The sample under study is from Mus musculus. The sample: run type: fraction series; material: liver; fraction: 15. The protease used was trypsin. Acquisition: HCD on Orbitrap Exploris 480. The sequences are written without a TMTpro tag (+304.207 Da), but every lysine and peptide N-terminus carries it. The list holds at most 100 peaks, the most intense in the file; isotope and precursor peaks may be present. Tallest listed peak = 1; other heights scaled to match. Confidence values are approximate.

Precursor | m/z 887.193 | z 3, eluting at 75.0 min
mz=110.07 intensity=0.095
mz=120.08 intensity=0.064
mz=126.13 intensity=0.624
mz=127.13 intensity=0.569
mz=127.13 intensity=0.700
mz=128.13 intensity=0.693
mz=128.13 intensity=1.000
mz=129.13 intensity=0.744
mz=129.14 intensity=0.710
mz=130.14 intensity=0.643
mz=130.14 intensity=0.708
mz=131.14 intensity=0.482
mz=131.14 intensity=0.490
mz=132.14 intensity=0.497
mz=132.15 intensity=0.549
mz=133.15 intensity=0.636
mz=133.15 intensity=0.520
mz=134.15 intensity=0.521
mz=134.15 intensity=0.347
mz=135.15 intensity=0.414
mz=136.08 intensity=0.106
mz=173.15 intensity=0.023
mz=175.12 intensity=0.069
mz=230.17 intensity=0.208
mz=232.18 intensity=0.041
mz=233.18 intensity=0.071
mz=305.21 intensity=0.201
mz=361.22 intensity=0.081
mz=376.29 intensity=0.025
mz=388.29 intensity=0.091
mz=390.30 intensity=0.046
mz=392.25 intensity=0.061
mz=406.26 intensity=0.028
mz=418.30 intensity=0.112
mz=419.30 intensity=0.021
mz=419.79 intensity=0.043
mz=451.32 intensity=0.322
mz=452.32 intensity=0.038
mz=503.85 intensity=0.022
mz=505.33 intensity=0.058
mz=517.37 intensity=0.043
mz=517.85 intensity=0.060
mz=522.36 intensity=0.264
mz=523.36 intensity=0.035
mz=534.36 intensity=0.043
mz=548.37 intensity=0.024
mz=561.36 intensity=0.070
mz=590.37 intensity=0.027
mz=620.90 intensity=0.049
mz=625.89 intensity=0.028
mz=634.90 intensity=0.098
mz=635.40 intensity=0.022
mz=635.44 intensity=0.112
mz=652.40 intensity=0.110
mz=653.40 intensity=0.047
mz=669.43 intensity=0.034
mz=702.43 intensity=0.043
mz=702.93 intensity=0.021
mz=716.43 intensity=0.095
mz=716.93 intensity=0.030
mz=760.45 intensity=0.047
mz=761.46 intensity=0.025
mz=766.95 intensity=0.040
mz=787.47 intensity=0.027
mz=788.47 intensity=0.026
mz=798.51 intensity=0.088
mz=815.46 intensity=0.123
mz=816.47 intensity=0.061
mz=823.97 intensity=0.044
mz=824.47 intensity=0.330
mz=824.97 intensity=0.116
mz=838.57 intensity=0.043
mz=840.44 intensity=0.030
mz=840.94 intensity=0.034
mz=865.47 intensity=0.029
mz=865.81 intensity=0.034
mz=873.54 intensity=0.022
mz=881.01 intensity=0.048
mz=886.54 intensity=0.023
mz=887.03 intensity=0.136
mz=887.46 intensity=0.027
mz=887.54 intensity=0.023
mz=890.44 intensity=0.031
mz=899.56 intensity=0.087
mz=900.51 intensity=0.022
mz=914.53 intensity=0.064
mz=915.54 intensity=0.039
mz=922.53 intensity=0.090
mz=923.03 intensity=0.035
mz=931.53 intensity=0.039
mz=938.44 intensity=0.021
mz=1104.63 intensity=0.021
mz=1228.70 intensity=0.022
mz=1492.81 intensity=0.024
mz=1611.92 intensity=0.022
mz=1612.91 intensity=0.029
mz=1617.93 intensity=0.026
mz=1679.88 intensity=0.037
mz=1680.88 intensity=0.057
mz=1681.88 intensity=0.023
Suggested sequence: TKPVSFYTDITYLAK
P(correct): 0.99
Formula: C107[13C]21H202N20[15N]6O33
Calculated mass: 2658.5454 Da
Explained intensity: 85%
Backbone bonds with an ion: 13 of 14
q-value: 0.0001
From protein: Alanine--glyoxylate aminotransferase (Agxt, O35423)
Position in protein: 257-271
Taxon: Mus musculus
Precursor neutral mass: 2658.557 Da
Peaks accounted for: 120.08 immonium F | 126.13 reporter | 127.13 reporter | 127.13 reporter | 128.13 reporter | 128.13 reporter | 129.13 reporter | 129.14 reporter | 130.14 reporter | 130.14 reporter | 131.14 reporter | 131.14 reporter | 132.14 reporter | 132.15 reporter | 133.15 reporter | 133.15 reporter | 134.15 reporter | 134.15 reporter | 135.15 reporter | 136.08 immonium Y | 305.21 cleaved tag | 406.26 b1 | 419.79 b2++ | 451.32 y1 | 452.32 y1 isotope | 505.33 y2-NH3 | 517.85 b4++ | 522.36 y2 | 523.36 y2 isotope | 561.36 b5++ | 625.89 b6-H2O++ | 634.90 b6++ | 635.40 b6++ isotope | 635.44 y3 | 716.43 b7++ | 716.93 b7++ isotope | 766.95 b8++ | 798.51 y4 | 815.46 b9-H2O++ | 824.47 b9++ | 824.97 b9++ isotope | 838.57 b2 | 881.01 b10++ | 899.56 y5 | 922.53 b11-H2O++ | 923.03 b11-H2O++ isotope | 931.53 b11++ | 1228.70 y8